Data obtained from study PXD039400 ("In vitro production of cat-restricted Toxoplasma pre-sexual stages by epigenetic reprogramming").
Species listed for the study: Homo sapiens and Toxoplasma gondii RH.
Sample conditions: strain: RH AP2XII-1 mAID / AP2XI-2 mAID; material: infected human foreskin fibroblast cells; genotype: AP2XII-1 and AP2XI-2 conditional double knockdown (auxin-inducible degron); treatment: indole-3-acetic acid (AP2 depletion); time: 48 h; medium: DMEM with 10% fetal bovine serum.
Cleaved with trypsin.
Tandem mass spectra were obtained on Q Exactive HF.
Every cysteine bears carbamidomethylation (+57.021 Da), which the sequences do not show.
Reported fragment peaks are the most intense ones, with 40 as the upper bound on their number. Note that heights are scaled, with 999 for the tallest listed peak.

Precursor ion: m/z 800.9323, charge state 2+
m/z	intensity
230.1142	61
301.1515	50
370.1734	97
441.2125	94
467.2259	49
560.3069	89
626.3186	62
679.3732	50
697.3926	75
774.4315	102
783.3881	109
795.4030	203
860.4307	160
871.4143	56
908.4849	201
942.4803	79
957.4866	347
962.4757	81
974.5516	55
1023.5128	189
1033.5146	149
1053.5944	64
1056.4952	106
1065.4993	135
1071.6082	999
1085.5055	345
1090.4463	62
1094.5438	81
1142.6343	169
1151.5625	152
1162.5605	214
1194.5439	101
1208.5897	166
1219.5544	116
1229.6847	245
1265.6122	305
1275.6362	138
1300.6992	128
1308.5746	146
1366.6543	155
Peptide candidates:
  SAAAASAPSLTINAVEK (99%)
PTMs: none; Bonds covered: 8 of 16; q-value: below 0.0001; From protein: CCT-theta (BN1205_035610, A0A125YSE3); Taxon: Toxoplasma gondii; Precursor neutral mass: 1599.850 Da; Stretches of unproven order: S1-A3, S9-L10, T11-I12, N13-K17
Ions assigned: y5 at 560.3069 | y7 at 774.4315 | y9 at 974.5516 | y10 at 1071.6082 | y11 at 1142.6343 | y12 at 1229.6847 | y13 at 1300.6992 | b3 at 230.1142 | b4 at 301.1515 | y10-H2O at 1053.5944 | b6-H2O at 441.2125